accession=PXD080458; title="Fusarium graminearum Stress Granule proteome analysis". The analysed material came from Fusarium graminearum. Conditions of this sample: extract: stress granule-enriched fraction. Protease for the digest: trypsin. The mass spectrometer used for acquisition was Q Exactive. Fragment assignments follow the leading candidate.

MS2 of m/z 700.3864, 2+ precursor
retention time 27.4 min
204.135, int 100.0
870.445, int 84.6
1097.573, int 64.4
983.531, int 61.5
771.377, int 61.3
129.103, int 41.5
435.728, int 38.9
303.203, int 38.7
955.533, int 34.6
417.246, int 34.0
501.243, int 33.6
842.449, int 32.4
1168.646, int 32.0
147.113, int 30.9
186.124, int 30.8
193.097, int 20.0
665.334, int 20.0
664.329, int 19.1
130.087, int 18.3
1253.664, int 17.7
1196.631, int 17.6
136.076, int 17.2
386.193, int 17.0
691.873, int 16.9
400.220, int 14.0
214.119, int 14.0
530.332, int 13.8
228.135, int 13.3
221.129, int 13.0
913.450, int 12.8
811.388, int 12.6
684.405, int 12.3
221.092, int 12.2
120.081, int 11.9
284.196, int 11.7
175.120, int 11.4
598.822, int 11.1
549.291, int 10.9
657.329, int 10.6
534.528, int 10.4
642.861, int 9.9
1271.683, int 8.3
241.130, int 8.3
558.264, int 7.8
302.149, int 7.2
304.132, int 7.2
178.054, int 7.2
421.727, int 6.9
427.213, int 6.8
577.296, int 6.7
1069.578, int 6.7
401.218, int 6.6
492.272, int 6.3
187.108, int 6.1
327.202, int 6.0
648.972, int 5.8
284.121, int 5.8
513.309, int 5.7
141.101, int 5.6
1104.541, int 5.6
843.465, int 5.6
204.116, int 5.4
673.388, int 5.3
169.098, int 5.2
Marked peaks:
* 129.103 = y1-18
* 130.087 = y1-17
* 147.113 = y1
* 186.124 = y2-18
* 187.108 = y2-17
* 204.135 = y2
* 214.119 = internal-VN
* 228.135 = internal-IN
* 241.130 = b2-17
* 303.203 = y3
* 327.202 = internal-NVI
* 386.193 = b7(2+)
* 400.220 = y4-17
* 417.246 = y4
* 427.213 = b8-17(2+)
* 435.728 = b8(2+)
* 492.272 = b9(2+)
* 501.243 = b4
* 513.309 = y5-17
* 530.332 = y5
* 549.291 = b10(2+)
* 558.264 = b5
* 598.822 = b11(2+)
* 657.329 = b6
* 691.873 = p-17(2+)
* 771.377 = b7
* 842.449 = a8
* 870.445 = b8
* 955.533 = a9
* 983.531 = b9
* 1069.578 = a10
* 1097.573 = b10
* 1168.646 = a11
* 1196.631 = b11
* 1253.664 = b12
Assignment: TRQDGVNVINVGK (99%)
Calculated mass: 1398.7579 Da | Precursor mass error: +0.2 ppm | Explained intensity: 77% | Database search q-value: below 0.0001 | Protein match: Small ribosomal subunit protein uS2 (RPS0, A0A2H3HG08) | Protein positions: 43-55